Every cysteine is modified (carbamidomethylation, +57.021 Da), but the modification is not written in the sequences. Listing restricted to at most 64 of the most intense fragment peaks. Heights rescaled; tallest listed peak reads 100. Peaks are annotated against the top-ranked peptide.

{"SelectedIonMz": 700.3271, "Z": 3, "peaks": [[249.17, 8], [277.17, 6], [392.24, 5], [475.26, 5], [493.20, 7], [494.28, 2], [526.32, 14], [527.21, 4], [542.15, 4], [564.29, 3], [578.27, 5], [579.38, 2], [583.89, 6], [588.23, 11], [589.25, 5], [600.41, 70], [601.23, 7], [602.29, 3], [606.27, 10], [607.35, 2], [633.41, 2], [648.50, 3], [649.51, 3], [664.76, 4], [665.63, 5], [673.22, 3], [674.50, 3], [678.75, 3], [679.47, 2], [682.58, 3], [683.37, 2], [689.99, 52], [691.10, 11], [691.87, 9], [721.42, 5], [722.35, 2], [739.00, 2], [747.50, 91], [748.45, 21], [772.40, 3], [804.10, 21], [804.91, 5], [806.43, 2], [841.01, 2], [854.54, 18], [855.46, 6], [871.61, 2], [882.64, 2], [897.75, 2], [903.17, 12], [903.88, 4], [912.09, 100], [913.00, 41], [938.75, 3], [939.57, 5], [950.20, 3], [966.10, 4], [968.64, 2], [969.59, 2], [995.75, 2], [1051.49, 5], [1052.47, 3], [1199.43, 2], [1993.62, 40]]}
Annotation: y8 at 1051.49, y8^2 at 526.32, y9^2 +D at 583.89, y11^2 +PD at 689.99, y12^2 +D at 747.50, y13^2 +I at 804.10, y14^2 +T at 854.54, y15^2 +D at 912.09, y16^2 +I at 968.64, b2 +YI at 277.17, b3 +D at 392.24, b4 +T at 493.20, b5 +I at 606.27, b6 +D at 721.42, y15-18^2 at 903.17, b4-18 at 475.26, b5-18 at 588.23, a2 at 249.17, a5 at 578.27, b4+i at 494.28, b5-18+i at 589.25, b5+i at 607.35, b6+i at 722.35, y8+i at 1052.47
Peptide call: YIDTIDPDDPEYVKEMR - 99%
Modified residues: none; Formula: C92H139N21O33S; Calculated mass: 2097.9565 Da; Mass error: +1.4 ppm; Measured neutral mass: 2097.959 Da; Stretches of unproven order: P7-D8, P10-R17

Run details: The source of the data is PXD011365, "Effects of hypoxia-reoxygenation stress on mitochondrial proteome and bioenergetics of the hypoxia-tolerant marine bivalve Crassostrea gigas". The sample under study is from Magallana gigas. Experimental condition: material: gill mitochondria; extract: phosphoprotein-enriched mitochondrial proteins. The protease used was trypsin. Fragment m/z values are accurate only to about 0.5.